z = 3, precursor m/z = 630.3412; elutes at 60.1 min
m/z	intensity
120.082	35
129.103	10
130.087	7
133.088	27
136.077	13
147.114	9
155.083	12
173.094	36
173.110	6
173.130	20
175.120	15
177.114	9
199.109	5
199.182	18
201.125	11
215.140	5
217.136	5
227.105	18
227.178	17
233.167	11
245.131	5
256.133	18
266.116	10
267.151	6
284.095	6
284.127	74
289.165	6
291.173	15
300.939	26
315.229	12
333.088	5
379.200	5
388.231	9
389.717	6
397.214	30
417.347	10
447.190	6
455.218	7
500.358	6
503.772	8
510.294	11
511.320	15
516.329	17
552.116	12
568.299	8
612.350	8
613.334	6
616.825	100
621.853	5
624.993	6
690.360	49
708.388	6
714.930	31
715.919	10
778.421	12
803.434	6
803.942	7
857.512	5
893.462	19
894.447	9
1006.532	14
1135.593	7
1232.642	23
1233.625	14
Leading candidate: (+26.02)-EQLIFPEIDFDKVNR, probability 85%
Explained intensity: 60%
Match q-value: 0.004
From protein: Large ribosomal subunit protein uL5 (rplE, A0AB35G0G1)
Assignments: y10++ at 616.825; b2 at 284.127; y11++ at 690.360; F immonium at 120.082; b3 at 397.214; y10 at 1232.642; y7 at 893.462; internal-LI-CO at 199.182; internal-PE at 227.105; a2 at 256.133; internal-LI at 227.178; y4 at 516.329; y1 at 175.120; y8 at 1006.532; y6 at 778.421; b4 at 510.294; b2-H2O at 266.116; y3 at 388.231; y8++ at 503.772; y9++ at 568.299; y9 at 1135.593; y13++ iso1 at 803.942; internal-PEID at 455.218; y13++ at 803.434; y2 at 289.165; y6++ at 389.717; y5-H2O at 613.334; internal-FP at 245.131; internal-PE-CO at 199.109; b3-H2O at 379.200; internal-FP-CO at 217.136

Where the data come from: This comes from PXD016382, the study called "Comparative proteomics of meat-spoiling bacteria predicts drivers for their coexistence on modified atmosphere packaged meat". Sample conditions: material: bacterial cells; medium: meat simulation medium; time: exponential growth phase. The digestion used trypsin. Instrument: Q Exactive HF-X (fragmentation by HCD).